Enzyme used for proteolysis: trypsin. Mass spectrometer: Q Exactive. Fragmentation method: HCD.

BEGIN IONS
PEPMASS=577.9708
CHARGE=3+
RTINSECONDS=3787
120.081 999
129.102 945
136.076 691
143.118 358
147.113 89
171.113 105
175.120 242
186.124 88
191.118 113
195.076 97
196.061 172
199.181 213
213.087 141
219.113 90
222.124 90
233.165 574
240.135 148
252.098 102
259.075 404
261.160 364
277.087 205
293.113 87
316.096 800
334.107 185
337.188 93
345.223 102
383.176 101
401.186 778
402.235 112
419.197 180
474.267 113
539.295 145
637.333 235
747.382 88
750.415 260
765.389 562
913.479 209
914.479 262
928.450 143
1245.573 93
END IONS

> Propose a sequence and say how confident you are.
IFIIDTTYPEHTGPK
Match confidence: confident

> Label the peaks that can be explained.
120.081 is imm. F; 129.102 is y1-H2O; 136.076 is imm. Y; 147.113 is y1; 233.165 is a2; 261.160 is b2; 402.235 is y4; 539.295 is y5; 747.382 is y7-H2O; 765.389 is y7; 928.450 is y8; 1245.573 is y11

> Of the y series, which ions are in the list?
y1, y4, y5, y7, y8 and y11.